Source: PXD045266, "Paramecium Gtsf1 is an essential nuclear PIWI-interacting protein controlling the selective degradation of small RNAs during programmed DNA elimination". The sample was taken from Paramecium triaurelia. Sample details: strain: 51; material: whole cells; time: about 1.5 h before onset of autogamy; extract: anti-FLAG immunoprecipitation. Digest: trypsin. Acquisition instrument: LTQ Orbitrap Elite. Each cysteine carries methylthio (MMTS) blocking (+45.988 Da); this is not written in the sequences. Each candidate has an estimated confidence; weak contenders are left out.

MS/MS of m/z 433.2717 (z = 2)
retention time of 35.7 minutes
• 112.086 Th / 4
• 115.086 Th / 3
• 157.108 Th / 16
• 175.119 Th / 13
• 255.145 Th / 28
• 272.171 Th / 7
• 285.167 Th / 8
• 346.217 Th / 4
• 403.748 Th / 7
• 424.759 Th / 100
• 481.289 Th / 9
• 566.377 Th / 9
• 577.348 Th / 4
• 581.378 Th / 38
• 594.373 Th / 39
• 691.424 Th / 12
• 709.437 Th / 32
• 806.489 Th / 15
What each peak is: y1 = 175.119, y2 = 272.171, y5 = 581.378, y6 = 709.437, b2 = 285.167, b4 = 481.289, b5 = 594.373, b6 = 691.424, b6²⁺ = 346.217, y1-H2O = 157.108, y2-NH3 = 255.145, b5-NH3 = 577.348, a5 = 566.377, precursor-NH3²⁺ = 424.759, R-NH3 immonium = 112.086
Assignment: RQPVLPR (prob. 0.99)
Mods: none
Calculated mass: 864.5294 Da
Precursor mass error: -0.6 ppm
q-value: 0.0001
Observed mass: 864.529 Da
Residues whose order the peaks leave open: P3-V4